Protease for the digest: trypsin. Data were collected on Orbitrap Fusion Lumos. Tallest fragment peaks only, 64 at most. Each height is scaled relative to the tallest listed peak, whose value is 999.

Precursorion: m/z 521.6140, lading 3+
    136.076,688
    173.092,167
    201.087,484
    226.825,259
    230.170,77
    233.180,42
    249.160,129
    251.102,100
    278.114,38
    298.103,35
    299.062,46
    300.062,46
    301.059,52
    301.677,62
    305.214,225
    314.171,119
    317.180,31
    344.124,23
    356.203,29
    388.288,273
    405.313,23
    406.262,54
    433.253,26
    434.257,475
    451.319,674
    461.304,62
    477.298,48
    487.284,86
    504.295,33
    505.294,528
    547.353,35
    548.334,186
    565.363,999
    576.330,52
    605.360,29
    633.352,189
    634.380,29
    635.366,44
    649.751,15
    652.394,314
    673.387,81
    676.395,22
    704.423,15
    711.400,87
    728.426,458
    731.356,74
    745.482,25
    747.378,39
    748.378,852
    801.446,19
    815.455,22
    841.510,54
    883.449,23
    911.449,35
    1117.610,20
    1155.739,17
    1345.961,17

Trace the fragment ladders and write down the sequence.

The precursor has m/z 521.6140 and charge 3+, which gives a neutral mass of 1561.820 Da.

In the y series, reading runs from the C-terminus and begins at water plus a proton (19.018):
y1 451.319: +432.301 = K(+304.21)
y2 565.363: +114.044 = N
y3 652.394: +87.031 = S
y4 815.455: +163.061 = Y
Step from the last y ion to MH+: 747.37 = an open gap

b series, read from the N-terminus, starting from a proton (1.007):
b1 434.257: +433.250 = E with the terminal +304.21
b2 505.294: +71.037 = A
b3 633.352: +128.058 = Q
b4 748.378: +115.026 = D
b5 911.449: +163.071 = Y
From the final b ion to the whole peptide (MH+ minus water): 633.37 = an open gap

Sequence matched: (+304.21)-EAQDYSNK(+304.21) (theoretical mass 1561.823 Da).

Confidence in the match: 99%
Peak labels: [(136.076, "immonium Y"), (251.102, "int(YS)"), (305.214, "cleaved tag"), (406.262, "a1"), (434.257, "b1"), (451.319, "y1"), (477.298, "a2"), (487.284, "b2-H2O"), (505.294, "b2"), (547.353, "y2-H2O"), (548.334, "y2-NH3"), (565.363, "y2"), (605.360, "a3"), (633.352, "b3"), (634.380, "y3-H2O"), (635.366, "y3-NH3"), (652.394, "y3"), (731.356, "b4-NH3"), (748.378, "b4"), (815.455, "y4"), (883.449, "a5"), (911.449, "b5")]